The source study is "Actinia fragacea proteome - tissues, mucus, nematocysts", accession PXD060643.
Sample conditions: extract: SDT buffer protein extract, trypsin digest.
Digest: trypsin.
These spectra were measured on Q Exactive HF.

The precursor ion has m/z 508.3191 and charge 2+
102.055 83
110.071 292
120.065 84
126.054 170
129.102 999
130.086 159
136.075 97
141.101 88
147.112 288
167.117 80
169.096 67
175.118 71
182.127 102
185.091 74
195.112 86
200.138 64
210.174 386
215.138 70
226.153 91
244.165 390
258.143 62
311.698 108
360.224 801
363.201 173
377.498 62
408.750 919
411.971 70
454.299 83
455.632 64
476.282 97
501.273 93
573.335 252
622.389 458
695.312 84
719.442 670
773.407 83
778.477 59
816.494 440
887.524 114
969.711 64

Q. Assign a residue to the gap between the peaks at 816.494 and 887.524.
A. The peaks are 71.030 apart, matching alanine (A) with residue mass 71.037.

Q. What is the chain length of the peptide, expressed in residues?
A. Its length is 10 residues.

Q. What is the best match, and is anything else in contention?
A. KAPPPAPLPK, very high, 99%

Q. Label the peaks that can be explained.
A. 129.102 = y(1)-H2O+, 130.086 = y(1)-NH3+, 141.101 = internal-AP-CO, 147.112 = y(1)+, 167.117 = internal-PP-CO, 169.096 = internal-AP, 182.127 = b(2)-H2O+, 195.112 = internal-PP, 200.138 = b(2)+, 226.153 = y(2)-H2O+, 244.165 = y(2)+, 311.698 = y(6)++, 360.224 = y(7)++, 363.201 = internal-APPP, 408.750 = y(8)++, 454.299 = y(4)+, 476.282 = internal-PPAPL, 573.335 = internal-PPPAPL, 622.389 = y(6)+, 719.442 = y(7)+, 816.494 = y(8)+, 887.524 = y(9)+

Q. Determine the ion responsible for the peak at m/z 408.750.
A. That's y(8)++ at m/z 408.750, in other words the last 8 residues (PPPAPLPK), charge 2+.

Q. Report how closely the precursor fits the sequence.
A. With a calculated m/z of 508.3186, the error comes to +1.0 ppm.

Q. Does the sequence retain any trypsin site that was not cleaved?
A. 1: after K1.